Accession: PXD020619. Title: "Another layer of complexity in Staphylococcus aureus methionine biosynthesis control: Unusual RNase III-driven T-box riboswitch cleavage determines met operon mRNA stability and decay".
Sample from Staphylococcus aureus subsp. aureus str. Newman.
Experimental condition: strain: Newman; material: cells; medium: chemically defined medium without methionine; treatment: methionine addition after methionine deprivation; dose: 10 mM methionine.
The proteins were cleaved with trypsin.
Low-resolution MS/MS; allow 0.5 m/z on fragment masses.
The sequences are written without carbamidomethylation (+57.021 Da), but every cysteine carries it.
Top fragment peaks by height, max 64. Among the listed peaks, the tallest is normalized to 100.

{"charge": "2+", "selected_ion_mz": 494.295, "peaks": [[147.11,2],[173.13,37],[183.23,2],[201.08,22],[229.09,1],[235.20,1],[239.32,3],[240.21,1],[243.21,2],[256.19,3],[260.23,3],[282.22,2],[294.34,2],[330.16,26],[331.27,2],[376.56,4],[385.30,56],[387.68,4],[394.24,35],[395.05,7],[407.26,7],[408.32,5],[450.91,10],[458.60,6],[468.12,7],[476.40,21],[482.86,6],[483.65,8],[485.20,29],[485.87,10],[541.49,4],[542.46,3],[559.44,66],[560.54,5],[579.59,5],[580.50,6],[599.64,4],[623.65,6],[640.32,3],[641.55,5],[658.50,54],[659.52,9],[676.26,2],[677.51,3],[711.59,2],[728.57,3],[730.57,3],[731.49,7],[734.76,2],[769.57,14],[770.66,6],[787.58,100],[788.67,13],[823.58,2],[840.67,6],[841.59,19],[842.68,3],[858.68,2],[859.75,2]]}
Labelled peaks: 260.23 (y2); 559.44 (y5); 658.50 (y6); 787.58 (y7); 394.24 (y7^2+); 450.91 (y8^2+); 201.08 (b2); 330.16 (b3); 728.57 (b7); 841.59 (b8); 243.21 (y2-17); 641.55 (y6-17); 769.57 (y7-18); 385.30 (y7-18^2+); 823.58 (b8-18); 173.13 (a2); 485.20 (precursor-18^2+); 560.54 (y5 M+1); 659.52 (y6 M+1); 770.66 (y7-18 M+1); 788.67 (y7 M+1); 842.68 (b8 M+1)
Likeliest peptide: SIEVGNKLK (99%)
Modifications: none | Calculated mass: 986.5760 Da | Share of listed intensity explained: 76% | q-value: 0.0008 | Protein: Polyribonucleotide nucleotidyltransferase (NWMN_0470, A0A0H3K746) | Protein positions: 2-10 | Protein's organism: Staphylococcus aureus | Order taken from the database: G5-K7